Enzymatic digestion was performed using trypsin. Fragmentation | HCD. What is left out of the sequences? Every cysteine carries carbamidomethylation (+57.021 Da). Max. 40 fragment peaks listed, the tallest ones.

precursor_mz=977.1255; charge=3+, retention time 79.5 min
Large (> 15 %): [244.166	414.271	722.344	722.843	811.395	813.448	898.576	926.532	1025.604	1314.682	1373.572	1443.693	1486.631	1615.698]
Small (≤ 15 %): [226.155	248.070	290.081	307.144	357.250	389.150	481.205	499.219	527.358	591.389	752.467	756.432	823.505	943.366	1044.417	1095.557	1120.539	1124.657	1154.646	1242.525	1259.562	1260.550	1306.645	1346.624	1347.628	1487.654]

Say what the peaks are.
244.166 (y2 +PK), 357.250 (y3 +L), 414.271 (y4 +G), 527.358 (y5 +I), 756.432 (y7 +ND), 813.448 (y8 +G), 926.532 (y9 +L), 1025.604 (y10 +V), 1154.646 (y11 +E), 1314.682 (y12 +C), 1443.693 (y13 +E), 248.070 (b2 +SC), 943.366 (b7), 1044.417 (b8 +T), 1242.525 (b10 +PT), 1373.572 (b11 +M), 1486.631 (b12 +L), 1615.698 (b13 +E), 226.155 (y2-H2O), 290.081 (int(EC)), 389.150 (int(CEV))

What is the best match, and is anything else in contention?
{"SCFNDYRTPTMLECEVLGNDIGLPK": "near certain"}

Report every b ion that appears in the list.
b2, b7, b8, b10, b11, b12 and b13.

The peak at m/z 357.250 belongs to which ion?
That peak, m/z 357.250, is y3: the last 3 residues (LPK), charge 1+.

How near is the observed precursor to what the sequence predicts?
From the calculated m/z, 977.1225, an error of +3.1 ppm follows.

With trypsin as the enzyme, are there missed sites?
No cut occurred after R7, so the count is 1.